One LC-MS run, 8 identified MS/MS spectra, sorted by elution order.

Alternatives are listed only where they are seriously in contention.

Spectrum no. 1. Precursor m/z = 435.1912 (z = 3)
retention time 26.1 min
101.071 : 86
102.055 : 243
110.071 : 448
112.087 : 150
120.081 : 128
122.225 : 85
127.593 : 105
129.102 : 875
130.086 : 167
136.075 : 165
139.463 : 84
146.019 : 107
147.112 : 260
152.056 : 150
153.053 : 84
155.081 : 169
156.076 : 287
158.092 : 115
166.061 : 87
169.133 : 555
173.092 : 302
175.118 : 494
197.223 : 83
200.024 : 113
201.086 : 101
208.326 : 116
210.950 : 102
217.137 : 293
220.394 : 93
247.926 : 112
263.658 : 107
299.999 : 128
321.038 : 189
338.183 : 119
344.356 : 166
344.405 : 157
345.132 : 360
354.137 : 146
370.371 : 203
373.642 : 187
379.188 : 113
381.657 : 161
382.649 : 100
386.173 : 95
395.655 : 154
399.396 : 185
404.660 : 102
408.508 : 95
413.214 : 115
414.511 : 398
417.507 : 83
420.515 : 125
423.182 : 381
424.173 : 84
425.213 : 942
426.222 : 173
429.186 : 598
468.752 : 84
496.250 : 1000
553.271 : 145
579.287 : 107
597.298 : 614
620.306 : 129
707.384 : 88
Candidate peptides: {"EAQKPDTASYR with a calcium ion in place of two protons (+37.947 Da); the site is not settled": 0.90}
Marked peaks:
101.071 : 86 Q immonium
102.055 : 243 a1
110.071 : 448 n/a
112.087 : 150 R-NH3 immonium
120.081 : 128 n/a
122.225 : 85 n/a
127.593 : 105 n/a
129.102 : 875 n/a
130.086 : 167 n/a
136.075 : 165 Y immonium
139.463 : 84 n/a
146.019 : 107 n/a
147.112 : 260 n/a
152.056 : 150 n/a
153.053 : 84 n/a
155.081 : 169 n/a
156.076 : 287 n/a
158.092 : 115 y1-NH3
166.061 : 87 n/a
169.133 : 555 n/a
173.092 : 302 a2
175.118 : 494 y1
197.223 : 83 n/a
200.024 : 113 n/a
201.086 : 101 b2
208.326 : 116 n/a
210.950 : 102 n/a
217.137 : 293 n/a
220.394 : 93 n/a
247.926 : 112 n/a
263.658 : 107 n/a
299.999 : 128 n/a
321.038 : 189 n/a
338.183 : 119 y2
344.356 : 166 n/a
344.405 : 157 n/a
345.132 : 360 b6-H2O++
354.137 : 146 b6++
370.371 : 203 n/a
373.642 : 187 n/a
379.188 : 113 n/a
381.657 : 161 n/a
382.649 : 100 n/a
386.173 : 95 n/a
395.655 : 154 b7-H2O++
399.396 : 185 n/a
404.660 : 102 b7++
408.508 : 95 n/a
413.214 : 115 n/a
414.511 : 398 n/a
417.507 : 83 n/a
420.515 : 125 n/a
423.182 : 381 n/a
424.173 : 84 n/a
425.213 : 942 y3
426.222 : 173 n/a
429.186 : 598 parent-H2O+++
468.752 : 84 n/a
496.250 : 1000 y4
553.271 : 145 n/a
579.287 : 107 y5-H2O
597.298 : 614 y5
620.306 : 129 n/a
707.384 : 88 n/a

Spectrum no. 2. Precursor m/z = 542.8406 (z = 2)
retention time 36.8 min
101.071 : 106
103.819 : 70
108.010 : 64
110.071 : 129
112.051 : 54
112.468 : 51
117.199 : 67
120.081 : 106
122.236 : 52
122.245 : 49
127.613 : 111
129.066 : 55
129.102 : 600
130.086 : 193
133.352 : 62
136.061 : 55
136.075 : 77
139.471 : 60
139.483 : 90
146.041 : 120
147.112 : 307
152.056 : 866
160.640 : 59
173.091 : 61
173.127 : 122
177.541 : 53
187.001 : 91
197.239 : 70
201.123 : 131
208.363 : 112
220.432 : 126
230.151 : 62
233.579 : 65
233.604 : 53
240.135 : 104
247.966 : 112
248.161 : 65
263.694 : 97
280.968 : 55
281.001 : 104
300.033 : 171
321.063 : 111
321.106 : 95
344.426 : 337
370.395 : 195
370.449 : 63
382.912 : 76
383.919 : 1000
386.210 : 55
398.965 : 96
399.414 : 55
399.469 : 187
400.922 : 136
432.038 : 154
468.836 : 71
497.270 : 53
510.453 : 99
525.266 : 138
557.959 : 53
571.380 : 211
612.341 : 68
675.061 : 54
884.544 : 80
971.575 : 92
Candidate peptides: {"ISGQKPLITK": 0.99}
Modified residues: none; Stretches of unproven order: G3-Q4, P6-I8
Marked peaks:
101.071 : 106 Q immonium
103.819 : 70 n/a
108.010 : 64 n/a
110.071 : 129 n/a
112.051 : 54 n/a
112.468 : 51 n/a
117.199 : 67 n/a
120.081 : 106 n/a
122.236 : 52 n/a
122.245 : 49 n/a
127.613 : 111 n/a
129.066 : 55 n/a
129.102 : 600 y1-H2O
130.086 : 193 y1-NH3
133.352 : 62 n/a
136.061 : 55 n/a
136.075 : 77 n/a
139.471 : 60 n/a
139.483 : 90 n/a
146.041 : 120 n/a
147.112 : 307 y1
152.056 : 866 n/a
160.640 : 59 n/a
173.091 : 61 n/a
173.127 : 122 a2
177.541 : 53 n/a
187.001 : 91 n/a
197.239 : 70 n/a
201.123 : 131 b2
208.363 : 112 n/a
220.432 : 126 n/a
230.151 : 62 a3
233.579 : 65 n/a
233.604 : 53 n/a
240.135 : 104 b3-H2O
247.966 : 112 n/a
248.161 : 65 y2
263.694 : 97 n/a
280.968 : 55 n/a
281.001 : 104 n/a
300.033 : 171 n/a
321.063 : 111 n/a
321.106 : 95 n/a
344.426 : 337 n/a
370.395 : 195 n/a
370.449 : 63 n/a
382.912 : 76 n/a
383.919 : 1000 n/a
386.210 : 55 b4
398.965 : 96 n/a
399.414 : 55 n/a
399.469 : 187 n/a
400.922 : 136 n/a
432.038 : 154 n/a
468.836 : 71 n/a
497.270 : 53 b5-NH3
510.453 : 99 n/a
525.266 : 138 n/a
557.959 : 53 n/a
571.380 : 211 y5
612.341 : 68 n/a
675.061 : 54 n/a
884.544 : 80 y8
971.575 : 92 y9

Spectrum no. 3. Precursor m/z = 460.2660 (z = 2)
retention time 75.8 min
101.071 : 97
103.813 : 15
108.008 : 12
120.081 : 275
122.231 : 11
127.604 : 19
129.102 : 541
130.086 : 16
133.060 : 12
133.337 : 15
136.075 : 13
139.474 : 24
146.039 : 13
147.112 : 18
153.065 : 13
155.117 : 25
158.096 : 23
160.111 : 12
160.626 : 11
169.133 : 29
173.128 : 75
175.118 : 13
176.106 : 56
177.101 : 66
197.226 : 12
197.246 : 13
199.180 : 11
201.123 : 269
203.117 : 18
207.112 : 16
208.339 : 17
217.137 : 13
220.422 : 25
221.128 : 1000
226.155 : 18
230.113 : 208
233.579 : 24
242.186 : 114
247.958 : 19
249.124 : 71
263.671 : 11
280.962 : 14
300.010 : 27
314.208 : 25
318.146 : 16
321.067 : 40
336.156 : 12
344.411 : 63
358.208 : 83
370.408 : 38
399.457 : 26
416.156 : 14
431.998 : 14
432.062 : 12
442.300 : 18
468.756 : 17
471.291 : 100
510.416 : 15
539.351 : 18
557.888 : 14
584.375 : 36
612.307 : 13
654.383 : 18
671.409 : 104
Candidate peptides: {"TFSIIKPN": 0.99}
Modified residues: none; Stretches of unproven order: T1-F2
Marked peaks:
101.071 : 97 n/a
103.813 : 15 n/a
108.008 : 12 n/a
120.081 : 275 F immonium
122.231 : 11 n/a
127.604 : 19 n/a
129.102 : 541 n/a
130.086 : 16 n/a
133.060 : 12 y1
133.337 : 15 n/a
136.075 : 13 n/a
139.474 : 24 n/a
146.039 : 13 n/a
147.112 : 18 n/a
153.065 : 13 n/a
155.117 : 25 n/a
158.096 : 23 n/a
160.111 : 12 n/a
160.626 : 11 n/a
169.133 : 29 n/a
173.128 : 75 SI-CO internal
175.118 : 13 n/a
176.106 : 56 n/a
177.101 : 66 n/a
197.226 : 12 n/a
197.246 : 13 n/a
199.180 : 11 n/a
201.123 : 269 SI internal
203.117 : 18 n/a
207.112 : 16 n/a
208.339 : 17 n/a
217.137 : 13 n/a
220.422 : 25 n/a
221.128 : 1000 a2
226.155 : 18 KP internal
230.113 : 208 y2
233.579 : 24 n/a
242.186 : 114 IK internal
247.958 : 19 n/a
249.124 : 71 b2
263.671 : 11 n/a
280.962 : 14 n/a
300.010 : 27 n/a
314.208 : 25 SII internal
318.146 : 16 b3-H2O
321.067 : 40 n/a
336.156 : 12 b3
344.411 : 63 n/a
358.208 : 83 y3
370.408 : 38 n/a
399.457 : 26 n/a
416.156 : 14 n/a
431.998 : 14 n/a
432.062 : 12 n/a
442.300 : 18 SIIK internal
468.756 : 17 n/a
471.291 : 100 y4
510.416 : 15 n/a
539.351 : 18 n/a
557.888 : 14 n/a
584.375 : 36 y5
612.307 : 13 n/a
654.383 : 18 y6-NH3
671.409 : 104 y6

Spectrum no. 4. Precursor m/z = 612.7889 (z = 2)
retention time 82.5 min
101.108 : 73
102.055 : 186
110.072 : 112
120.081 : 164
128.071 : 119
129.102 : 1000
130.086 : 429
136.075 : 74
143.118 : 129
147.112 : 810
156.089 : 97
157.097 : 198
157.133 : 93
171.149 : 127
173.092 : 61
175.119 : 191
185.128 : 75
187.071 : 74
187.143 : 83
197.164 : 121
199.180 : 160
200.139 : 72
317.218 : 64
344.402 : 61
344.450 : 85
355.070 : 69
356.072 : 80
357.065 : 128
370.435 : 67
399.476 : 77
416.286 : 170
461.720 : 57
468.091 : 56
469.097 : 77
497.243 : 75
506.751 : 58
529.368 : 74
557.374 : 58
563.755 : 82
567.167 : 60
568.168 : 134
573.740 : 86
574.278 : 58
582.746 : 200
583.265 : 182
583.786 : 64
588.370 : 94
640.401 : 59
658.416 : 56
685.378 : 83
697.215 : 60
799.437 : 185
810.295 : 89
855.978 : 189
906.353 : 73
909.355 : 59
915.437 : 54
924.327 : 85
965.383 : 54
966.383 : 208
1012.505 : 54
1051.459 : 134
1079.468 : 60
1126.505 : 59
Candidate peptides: {"VGEEVEIVGIK with an iron(III) ion in place of three protons (+52.911 Da); the site is not settled": 0.90}
Marked peaks:
101.108 : 73 K immonium
102.055 : 186 E immonium
110.072 : 112 n/a
120.081 : 164 n/a
128.071 : 119 n/a
129.102 : 1000 a2
130.086 : 429 y1-NH3
136.075 : 74 n/a
143.118 : 129 n/a
147.112 : 810 y1
156.089 : 97 n/a
157.097 : 198 b2
157.133 : 93 n/a
171.149 : 127 n/a
173.092 : 61 n/a
175.119 : 191 n/a
185.128 : 75 n/a
187.071 : 74 n/a
187.143 : 83 n/a
197.164 : 121 n/a
199.180 : 160 n/a
200.139 : 72 n/a
317.218 : 64 y3
344.402 : 61 n/a
344.450 : 85 n/a
355.070 : 69 n/a
356.072 : 80 n/a
357.065 : 128 n/a
370.435 : 67 n/a
399.476 : 77 n/a
416.286 : 170 y4
461.720 : 57 n/a
468.091 : 56 b4
469.097 : 77 n/a
497.243 : 75 n/a
506.751 : 58 n/a
529.368 : 74 y5
557.374 : 58 n/a
563.755 : 82 n/a
567.167 : 60 b5
568.168 : 134 n/a
573.740 : 86 n/a
574.278 : 58 n/a
582.746 : 200 n/a
583.265 : 182 n/a
583.786 : 64 n/a
588.370 : 94 n/a
640.401 : 59 y6-H2O
658.416 : 56 y6
685.378 : 83 n/a
697.215 : 60 n/a
799.437 : 185 n/a
810.295 : 89 n/a
855.978 : 189 n/a
906.353 : 73 n/a
909.355 : 59 n/a
915.437 : 54 n/a
924.327 : 85 n/a
965.383 : 54 b9
966.383 : 208 n/a
1012.505 : 54 n/a
1051.459 : 134 y9-NH3
1079.468 : 60 n/a
1126.505 : 59 n/a

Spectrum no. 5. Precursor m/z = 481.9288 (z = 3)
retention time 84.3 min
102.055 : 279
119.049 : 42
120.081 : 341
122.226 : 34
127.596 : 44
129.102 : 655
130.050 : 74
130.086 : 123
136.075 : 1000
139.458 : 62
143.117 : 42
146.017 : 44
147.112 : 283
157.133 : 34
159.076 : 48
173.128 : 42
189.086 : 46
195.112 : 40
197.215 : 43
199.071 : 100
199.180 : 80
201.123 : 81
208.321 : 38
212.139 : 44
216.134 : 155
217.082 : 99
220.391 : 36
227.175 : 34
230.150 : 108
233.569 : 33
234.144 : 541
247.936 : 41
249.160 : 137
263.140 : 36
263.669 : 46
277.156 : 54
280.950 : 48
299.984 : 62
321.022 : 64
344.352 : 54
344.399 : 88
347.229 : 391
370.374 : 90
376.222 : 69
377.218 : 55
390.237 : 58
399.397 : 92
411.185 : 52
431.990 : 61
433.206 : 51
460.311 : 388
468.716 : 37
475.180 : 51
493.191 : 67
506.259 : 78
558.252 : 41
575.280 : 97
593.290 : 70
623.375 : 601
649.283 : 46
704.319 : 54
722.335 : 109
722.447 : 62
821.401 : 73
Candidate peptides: {"TKFESEVYILSK": 0.99}
Modified residues: none; Stretches of unproven order: T1-K2
Marked peaks:
102.055 : 279 E immonium
119.049 : 42 n/a
120.081 : 341 F immonium
122.226 : 34 n/a
127.596 : 44 n/a
129.102 : 655 y1-H2O
130.050 : 74 n/a
130.086 : 123 y1-NH3
136.075 : 1000 Y immonium
139.458 : 62 n/a
143.117 : 42 n/a
146.017 : 44 n/a
147.112 : 283 y1
157.133 : 34 n/a
159.076 : 48 n/a
173.128 : 42 LS-CO internal
189.086 : 46 ES-CO internal
195.112 : 40 n/a
197.215 : 43 n/a
199.071 : 100 ES-H2O internal
199.180 : 80 IL-CO internal
201.123 : 81 LS internal
208.321 : 38 n/a
212.139 : 44 b2-H2O
216.134 : 155 y2-H2O
217.082 : 99 ES internal
220.391 : 36 n/a
227.175 : 34 IL internal
230.150 : 108 b2
233.569 : 33 n/a
234.144 : 541 y2
247.936 : 41 n/a
249.160 : 137 YI-CO internal
263.140 : 36 VY internal
263.669 : 46 n/a
277.156 : 54 YI internal
280.950 : 48 n/a
299.984 : 62 n/a
321.022 : 64 n/a
344.352 : 54 n/a
344.399 : 88 n/a
347.229 : 391 y3
370.374 : 90 n/a
376.222 : 69 VYI internal
377.218 : 55 b3
390.237 : 58 YIL internal
399.397 : 92 n/a
411.185 : 52 n/a
431.990 : 61 n/a
433.206 : 51 n/a
460.311 : 388 y4
468.716 : 37 n/a
475.180 : 51 n/a
493.191 : 67 FESE internal
506.259 : 78 b4
558.252 : 41 n/a
575.280 : 97 b5-H2O
593.290 : 70 b5
623.375 : 601 y5
649.283 : 46 n/a
704.319 : 54 b6-H2O
722.335 : 109 b6
722.447 : 62 y6
821.401 : 73 b7

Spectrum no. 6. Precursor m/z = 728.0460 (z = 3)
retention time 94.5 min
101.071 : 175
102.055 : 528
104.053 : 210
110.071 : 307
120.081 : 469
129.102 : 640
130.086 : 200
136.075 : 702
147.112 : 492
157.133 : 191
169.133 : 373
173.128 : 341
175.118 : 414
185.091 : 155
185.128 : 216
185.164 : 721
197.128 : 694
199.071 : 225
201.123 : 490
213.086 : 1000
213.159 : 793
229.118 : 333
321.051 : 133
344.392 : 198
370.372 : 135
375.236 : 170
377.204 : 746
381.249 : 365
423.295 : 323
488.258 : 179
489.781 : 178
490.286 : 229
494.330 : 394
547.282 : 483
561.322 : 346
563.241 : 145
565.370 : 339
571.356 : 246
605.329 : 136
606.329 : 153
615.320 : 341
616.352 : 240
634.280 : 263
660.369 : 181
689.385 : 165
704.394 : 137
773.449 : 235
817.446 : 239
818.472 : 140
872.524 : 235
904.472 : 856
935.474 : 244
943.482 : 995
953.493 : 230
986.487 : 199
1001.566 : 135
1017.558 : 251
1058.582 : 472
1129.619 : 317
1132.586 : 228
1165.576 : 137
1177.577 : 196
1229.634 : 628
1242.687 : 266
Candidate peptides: {"PVILAADGSEPDLSQQALTEK": 0.99}
Modified residues: none; Stretches of unproven order: P1-V2, D7-E10, T19-E20
Marked peaks:
101.071 : 175 Q immonium
102.055 : 528 E immonium
104.053 : 210 n/a
110.071 : 307 n/a
120.081 : 469 n/a
129.102 : 640 y1-H2O
130.086 : 200 y1-NH3
136.075 : 702 n/a
147.112 : 492 y1
157.133 : 191 n/a
169.133 : 373 a2
173.128 : 341 n/a
175.118 : 414 n/a
185.091 : 155 n/a
185.128 : 216 n/a
185.164 : 721 n/a
197.128 : 694 b2
199.071 : 225 n/a
201.123 : 490 n/a
213.086 : 1000 n/a
213.159 : 793 n/a
229.118 : 333 n/a
321.051 : 133 n/a
344.392 : 198 n/a
370.372 : 135 n/a
375.236 : 170 n/a
377.204 : 746 y3
381.249 : 365 n/a
423.295 : 323 b4
488.258 : 179 n/a
489.781 : 178 n/a
490.286 : 229 y4
494.330 : 394 b5
547.282 : 483 n/a
561.322 : 346 y5
563.241 : 145 n/a
565.370 : 339 b6
571.356 : 246 n/a
605.329 : 136 n/a
606.329 : 153 n/a
615.320 : 341 y11++
616.352 : 240 n/a
634.280 : 263 n/a
660.369 : 181 n/a
689.385 : 165 y6
704.394 : 137 n/a
773.449 : 235 n/a
817.446 : 239 y7
818.472 : 140 n/a
872.524 : 235 n/a
904.472 : 856 y8
935.474 : 244 b10-H2O
943.482 : 995 n/a
953.493 : 230 b10
986.487 : 199 n/a
1001.566 : 135 n/a
1017.558 : 251 y9
1058.582 : 472 n/a
1129.619 : 317 n/a
1132.586 : 228 y10
1165.576 : 137 b12
1177.577 : 196 n/a
1229.634 : 628 y11
1242.687 : 266 n/a

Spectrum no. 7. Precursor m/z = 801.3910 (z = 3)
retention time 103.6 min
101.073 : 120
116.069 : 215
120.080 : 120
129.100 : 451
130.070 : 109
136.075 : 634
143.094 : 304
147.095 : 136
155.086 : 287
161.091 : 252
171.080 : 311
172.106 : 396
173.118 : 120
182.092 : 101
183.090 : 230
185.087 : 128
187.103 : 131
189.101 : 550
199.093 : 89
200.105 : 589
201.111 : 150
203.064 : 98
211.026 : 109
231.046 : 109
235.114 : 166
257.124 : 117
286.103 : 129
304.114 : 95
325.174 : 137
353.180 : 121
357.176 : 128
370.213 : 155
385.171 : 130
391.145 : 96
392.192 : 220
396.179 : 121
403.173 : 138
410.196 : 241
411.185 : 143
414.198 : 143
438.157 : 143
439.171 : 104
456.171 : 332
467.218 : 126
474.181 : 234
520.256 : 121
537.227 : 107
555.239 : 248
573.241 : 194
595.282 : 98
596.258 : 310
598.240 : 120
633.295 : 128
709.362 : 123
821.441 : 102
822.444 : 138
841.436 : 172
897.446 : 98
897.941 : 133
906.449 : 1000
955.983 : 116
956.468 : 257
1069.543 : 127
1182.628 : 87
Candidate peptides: {"STDSTVPSASASELIDHALQMNK": 0.90}
Modified residues: none; Stretches of unproven order: S1-D3, P7-E13, H17-L19, M21-K23
Marked peaks:
101.073 : 120 n/a
116.069 : 215 n/a
120.080 : 120 n/a
129.100 : 451 n/a
130.070 : 109 n/a
136.075 : 634 n/a
143.094 : 304 n/a
147.095 : 136 n/a
155.086 : 287 n/a
161.091 : 252 a2
171.080 : 311 n/a
172.106 : 396 n/a
173.118 : 120 n/a
182.092 : 101 n/a
183.090 : 230 n/a
185.087 : 128 n/a
187.103 : 131 n/a
189.101 : 550 n/a
199.093 : 89 n/a
200.105 : 589 n/a
201.111 : 150 n/a
203.064 : 98 n/a
211.026 : 109 n/a
231.046 : 109 n/a
235.114 : 166 n/a
257.124 : 117 n/a
286.103 : 129 b3-H2O
304.114 : 95 b3
325.174 : 137 n/a
353.180 : 121 n/a
357.176 : 128 n/a
370.213 : 155 n/a
385.171 : 130 n/a
391.145 : 96 b4
392.192 : 220 y3
396.179 : 121 n/a
403.173 : 138 n/a
410.196 : 241 n/a
411.185 : 143 n/a
414.198 : 143 PSASA internal
438.157 : 143 n/a
439.171 : 104 n/a
456.171 : 332 n/a
467.218 : 126 n/a
474.181 : 234 b5-H2O
520.256 : 121 y4
537.227 : 107 n/a
555.239 : 248 n/a
573.241 : 194 n/a
595.282 : 98 n/a
596.258 : 310 n/a
598.240 : 120 n/a
633.295 : 128 n/a
709.362 : 123 n/a
821.441 : 102 n/a
822.444 : 138 n/a
841.436 : 172 y7
897.446 : 98 y17-H2O++
897.941 : 133 y17-NH3++
906.449 : 1000 y17++
955.983 : 116 y18++
956.468 : 257 y8
1069.543 : 127 y9
1182.628 : 87 y10

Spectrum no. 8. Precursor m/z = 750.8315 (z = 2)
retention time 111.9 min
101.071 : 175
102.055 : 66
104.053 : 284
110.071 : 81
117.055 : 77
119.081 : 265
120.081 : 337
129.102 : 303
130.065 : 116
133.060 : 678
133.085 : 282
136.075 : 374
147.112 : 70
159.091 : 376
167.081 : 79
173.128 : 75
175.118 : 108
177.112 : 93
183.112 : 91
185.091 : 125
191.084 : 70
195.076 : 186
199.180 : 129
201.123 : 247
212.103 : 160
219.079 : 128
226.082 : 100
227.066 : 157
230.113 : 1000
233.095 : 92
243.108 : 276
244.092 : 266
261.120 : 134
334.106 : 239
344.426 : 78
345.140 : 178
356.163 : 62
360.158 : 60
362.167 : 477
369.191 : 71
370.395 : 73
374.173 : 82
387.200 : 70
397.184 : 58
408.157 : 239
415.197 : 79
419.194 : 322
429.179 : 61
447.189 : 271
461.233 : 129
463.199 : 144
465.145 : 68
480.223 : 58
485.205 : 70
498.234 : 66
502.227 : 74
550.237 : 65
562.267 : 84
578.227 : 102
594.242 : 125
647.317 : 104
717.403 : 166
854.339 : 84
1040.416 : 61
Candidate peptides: {"MSDIMFEWVTQN": 0.99}
Modified residues: none; Stretches of unproven order: M1-S2, F6-E7
Marked peaks:
101.071 : 175 Q immonium
102.055 : 66 E immonium
104.053 : 284 M immonium
110.071 : 81 n/a
117.055 : 77 n/a
119.081 : 265 n/a
120.081 : 337 F immonium
129.102 : 303 n/a
130.065 : 116 n/a
133.060 : 678 y1
133.085 : 282 n/a
136.075 : 374 n/a
147.112 : 70 n/a
159.091 : 376 W immonium
167.081 : 79 n/a
173.128 : 75 n/a
175.118 : 108 n/a
177.112 : 93 n/a
183.112 : 91 n/a
185.091 : 125 n/a
191.084 : 70 a2
195.076 : 186 n/a
199.180 : 129 n/a
201.123 : 247 n/a
212.103 : 160 n/a
219.079 : 128 b2
226.082 : 100 n/a
227.066 : 157 n/a
230.113 : 1000 n/a
233.095 : 92 n/a
243.108 : 276 y2-H2O
244.092 : 266 y2-NH3
261.120 : 134 y2
334.106 : 239 b3
344.426 : 78 n/a
345.140 : 178 y3-NH3
356.163 : 62 n/a
360.158 : 60 DIM internal
362.167 : 477 y3
369.191 : 71 WVT-H2O internal
370.395 : 73 n/a
374.173 : 82 n/a
387.200 : 70 WVT internal
397.184 : 58 EWV-H2O internal
408.157 : 239 MFE internal
415.197 : 79 EWV internal
419.194 : 322 a4
429.179 : 61 b4-H2O
447.189 : 271 b4
461.233 : 129 y4
463.199 : 144 FEW internal
465.145 : 68 n/a
480.223 : 58 n/a
485.205 : 70 n/a
498.234 : 66 n/a
502.227 : 74 n/a
550.237 : 65 a5
562.267 : 84 FEWV internal
578.227 : 102 b5
594.242 : 125 n/a
647.317 : 104 y5
717.403 : 166 n/a
854.339 : 84 b7
1040.416 : 61 b8

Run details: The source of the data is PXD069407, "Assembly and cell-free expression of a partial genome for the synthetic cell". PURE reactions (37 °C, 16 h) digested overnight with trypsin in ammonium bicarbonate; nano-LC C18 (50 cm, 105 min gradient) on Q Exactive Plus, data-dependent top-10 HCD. Sample conditions: material: cell-free expression reaction (PURE system); time: 16 h at 37 °C; extract: tryptic digest. The proteins were cleaved with trypsin.